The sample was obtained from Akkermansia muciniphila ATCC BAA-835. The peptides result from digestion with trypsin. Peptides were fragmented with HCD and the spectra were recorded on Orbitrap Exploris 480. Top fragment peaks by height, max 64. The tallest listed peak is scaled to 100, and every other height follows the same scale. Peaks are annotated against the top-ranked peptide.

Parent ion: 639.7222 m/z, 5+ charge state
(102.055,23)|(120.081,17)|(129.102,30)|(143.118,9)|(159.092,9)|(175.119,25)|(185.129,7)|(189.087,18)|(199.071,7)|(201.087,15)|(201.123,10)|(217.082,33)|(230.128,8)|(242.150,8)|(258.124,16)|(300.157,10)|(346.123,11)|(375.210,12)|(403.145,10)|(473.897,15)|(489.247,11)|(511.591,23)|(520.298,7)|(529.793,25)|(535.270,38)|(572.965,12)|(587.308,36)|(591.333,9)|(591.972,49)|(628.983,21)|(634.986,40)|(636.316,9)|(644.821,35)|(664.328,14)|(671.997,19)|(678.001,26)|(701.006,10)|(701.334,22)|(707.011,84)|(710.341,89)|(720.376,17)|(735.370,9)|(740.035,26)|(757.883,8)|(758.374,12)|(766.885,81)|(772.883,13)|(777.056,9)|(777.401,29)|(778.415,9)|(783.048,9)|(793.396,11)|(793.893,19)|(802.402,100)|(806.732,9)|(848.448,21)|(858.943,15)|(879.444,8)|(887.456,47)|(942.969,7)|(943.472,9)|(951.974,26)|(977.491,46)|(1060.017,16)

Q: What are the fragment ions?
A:
102.055 imm(E)
120.081 imm(F)
159.092 imm(W)
175.119 y(1)
185.129 internal-LA
189.087 internal-SE-CO
199.071 internal-SE-H2O
201.087 internal-AE
217.082 internal-SE
230.128 a(2)
242.150 internal-GLA
258.124 b(2)
300.157 internal-AEV
346.123 internal-SEE
403.145 internal-SEEG
473.897 y(12)+++
489.247 b(8)++
511.591 y(13)+++
520.298 internal-KMFL
529.793 y(9)++
535.270 y(14)+++
572.965 y(15)+++
587.308 y(10)++
591.972 y(16)+++
634.986 y(17)+++
636.316 precursor-NH3^5
644.821 y(11)++
664.328 b(5)
678.001 y(18)+++
701.334 y(12)-H2O++
707.011 y(19)+++
710.341 y(12)++
740.035 y(20)+++
757.883 y(13)-H2O++
758.374 y(13)-NH3++
766.885 y(13)++
783.048 y(21)+++
793.396 y(14)-H2O++
793.893 y(14)-NH3++
802.402 y(14)++
806.732 y(22)+++
848.448 b(7)
858.943 y(15)++
879.444 b(16)-H2O++
887.456 y(16)++
942.969 y(17)-H2O++
943.472 y(17)-H2O++ iso1
951.974 y(17)++
977.491 b(8)
1060.017 y(19)++

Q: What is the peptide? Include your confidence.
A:
#1 AWKMFLAEVSEEGLALMDDQTAREAARR, probability 0.99

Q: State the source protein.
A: Uncharacterized protein (Amuc_1129, B2UR70), residues 201 to 228.